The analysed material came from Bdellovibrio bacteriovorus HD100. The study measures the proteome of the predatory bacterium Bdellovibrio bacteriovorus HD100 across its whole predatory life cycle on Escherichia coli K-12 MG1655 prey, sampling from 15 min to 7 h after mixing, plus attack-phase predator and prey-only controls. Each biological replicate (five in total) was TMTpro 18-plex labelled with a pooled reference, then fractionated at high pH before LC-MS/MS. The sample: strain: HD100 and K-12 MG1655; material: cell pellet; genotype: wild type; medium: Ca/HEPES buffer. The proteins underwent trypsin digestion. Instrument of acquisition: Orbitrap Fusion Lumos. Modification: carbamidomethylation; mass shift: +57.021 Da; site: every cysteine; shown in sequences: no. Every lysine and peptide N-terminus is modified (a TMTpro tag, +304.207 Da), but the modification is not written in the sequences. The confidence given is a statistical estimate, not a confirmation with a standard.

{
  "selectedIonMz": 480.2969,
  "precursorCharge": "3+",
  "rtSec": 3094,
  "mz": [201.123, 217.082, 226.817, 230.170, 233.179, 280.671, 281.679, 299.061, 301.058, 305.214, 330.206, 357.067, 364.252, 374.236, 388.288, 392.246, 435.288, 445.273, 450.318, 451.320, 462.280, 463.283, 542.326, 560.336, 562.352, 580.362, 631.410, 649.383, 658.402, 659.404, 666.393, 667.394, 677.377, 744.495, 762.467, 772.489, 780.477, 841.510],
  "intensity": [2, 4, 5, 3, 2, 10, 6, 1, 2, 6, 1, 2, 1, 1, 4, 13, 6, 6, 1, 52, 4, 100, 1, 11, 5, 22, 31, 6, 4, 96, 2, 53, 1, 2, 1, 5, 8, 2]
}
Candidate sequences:
1. SAPVISEK - almost certain
Modified residues: only the fixed ones | Elemental formula: C52[13C]14H113N11[15N]4O19 | Theoretical neutral mass: 1437.8688 Da | Matched intensity: 91% | Cleavages seen: 7 of 7 | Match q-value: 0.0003 | Protein match: Lipoprotein (Bd1913, Q6MLU2) | Organism: Bdellovibrio bacteriovorus | Stretches of unproven order: none
Marked peaks: {"201.123": "internal IS", "217.082": "internal SE", "281.679": "y2-18^2+", "305.214": "whole tag", "364.252": "a1", "392.246": "b1", "435.288": "a2", "445.273": "b2-18", "451.320": "y1", "463.283": "b2", "542.326": "b3-18", "560.336": "b3", "562.352": "y2-18", "580.362": "y2", "631.410": "a4", "649.383": "y3-18", "659.404": "b4", "667.394": "y3", "744.495": "a5", "762.467": "y4-18", "772.489": "b5", "780.477": "y4", "841.510": "b6-18"}